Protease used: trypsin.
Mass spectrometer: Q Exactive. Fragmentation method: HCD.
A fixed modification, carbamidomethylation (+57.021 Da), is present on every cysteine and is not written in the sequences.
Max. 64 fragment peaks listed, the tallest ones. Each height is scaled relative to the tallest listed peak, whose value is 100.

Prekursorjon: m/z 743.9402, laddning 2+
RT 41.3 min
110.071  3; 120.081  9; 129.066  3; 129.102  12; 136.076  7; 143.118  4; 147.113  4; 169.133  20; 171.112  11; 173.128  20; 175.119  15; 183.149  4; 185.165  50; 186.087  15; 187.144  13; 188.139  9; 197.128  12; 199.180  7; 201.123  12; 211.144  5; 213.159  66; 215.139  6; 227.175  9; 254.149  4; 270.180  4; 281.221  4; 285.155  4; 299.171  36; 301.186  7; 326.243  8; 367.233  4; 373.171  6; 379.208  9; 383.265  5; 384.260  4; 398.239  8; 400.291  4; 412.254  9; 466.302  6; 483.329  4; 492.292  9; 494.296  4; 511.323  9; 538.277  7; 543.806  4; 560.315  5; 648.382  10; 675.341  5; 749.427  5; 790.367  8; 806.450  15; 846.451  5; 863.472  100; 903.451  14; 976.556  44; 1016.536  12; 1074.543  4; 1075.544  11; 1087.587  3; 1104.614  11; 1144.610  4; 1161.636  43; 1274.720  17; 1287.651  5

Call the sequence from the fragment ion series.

Precursor m/z 743.9402 at 2+ works out to 1485.866 Da neutral mass.

y series from the C-terminal end, starting value H2O + H+ (19.018):
y1 175.119: +156.101 = R
y3 379.208: +204.089 = possibly F + G (order not shown)
y4 492.292: +113.084 = L/I
y ion 648.382: +156.090 = possibly R, or G + V (order not shown)
y ion 749.427: +101.045 = T
y ion 806.450: +57.023 = G
y ion 863.472: +57.022 = G
y ion 976.556: +113.084 = L/I
y ion 1104.614: +128.058 = Q
y ion 1161.636: +57.022 = G
y ion 1274.720: +113.084 = L/I
From the last y ion to the intact peptide (MH+): 212.15 = possibly L/I + V (order not shown)

Reading the b ions from the N-terminus, with a proton (1.007) as the start:
b2 213.159: +212.152 = possibly L/I + V (order not shown)
b3 326.243: +113.084 = L/I
b4 383.265: +57.022 = G
b5 511.323: +128.058 = Q

Putting the steps together: [212.152]LGQLGGT[156.090]L[204.089]R. This is not a full sequence. Mass does not tell L from I, so L stands for either.

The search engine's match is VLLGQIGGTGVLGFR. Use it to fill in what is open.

- VL: calculated 212.152, observed 212.152
- GV: calculated 156.090, observed 156.090
- GF: calculated 204.090, observed 204.089
The whole peptide comes to 1485.867 Da, against 1485.866 measured.

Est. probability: 99%
Labelled peaks: 175.119: y1, 379.208: y3, 492.292: y4, 648.382: y6, 749.427: y7, 806.450: y8, 863.472: y9, 976.556: y10, 1104.614: y11, 1161.636: y12, 1274.720: y13, 213.159: b2, 326.243: b3, 383.265: b4, 511.323: b5, 846.451: y9-NH3, 1087.587: y11-NH3, 543.806: y11-H2O++, 1144.610: y12-NH3, 494.296: b5-NH3, 185.165: a2, 483.329: a5, 143.118: int(LG-CO), 171.112: int(LG), 186.087: int(GQ), 199.180: int(LL-CO), 227.175: int(LL), 270.180: int(GVL), 299.171: int(LGQ), 412.254: int(LLGQ), 120.081: immonium F